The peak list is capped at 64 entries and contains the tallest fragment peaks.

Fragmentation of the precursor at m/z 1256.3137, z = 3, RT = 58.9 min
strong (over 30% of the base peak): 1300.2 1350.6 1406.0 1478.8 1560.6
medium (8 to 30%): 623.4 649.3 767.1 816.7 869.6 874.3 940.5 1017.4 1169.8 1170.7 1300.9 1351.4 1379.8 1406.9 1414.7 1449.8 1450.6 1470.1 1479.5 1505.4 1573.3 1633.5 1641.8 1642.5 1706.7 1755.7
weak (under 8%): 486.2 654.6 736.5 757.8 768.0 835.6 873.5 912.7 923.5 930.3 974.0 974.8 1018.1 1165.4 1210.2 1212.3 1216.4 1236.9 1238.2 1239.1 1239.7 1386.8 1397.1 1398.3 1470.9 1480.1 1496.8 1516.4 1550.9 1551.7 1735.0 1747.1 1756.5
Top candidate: (cam)-VTVEYYGAQTPLNQLSSINVPEARMLVITPYDK - 0.70
Identified fragments: 623.4 (y5); 736.5 (y6); 835.6 (y7); 767.1 (y13^2); 816.7 (y14^2); 873.5 (y15^2); 930.3 (y16^2); 1017.4 (y18^2); 1300.2 (y23^2); 1350.6 (y24^2); 1414.7 (y25^2); 1449.8 (y26^2); 1641.8 (y29^2); 1755.7 (y31^2); 486.2 (b4); 649.3 (b5); 869.6 (b7); 940.5 (b8); 1169.8 (b10); 1379.8 (b12); 1735.0 (b15); 1516.4 (b27^2); 1573.3 (b28^2); 1550.9 (y28-H2O^2); 1170.7 (b10 isotope)

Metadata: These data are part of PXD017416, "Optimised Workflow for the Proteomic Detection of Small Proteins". The sample was prepared from Bacillus subtilis subsp. subtilis str. 168. The sample: strain: 168 trp+; material: cells (intracellular proteins); extract: Lys-C digest; method: LTQ Orbitrap Elite, CID. Fragmentation used: CID. Fragment masses are of low resolution, good to about 0.5 m/z.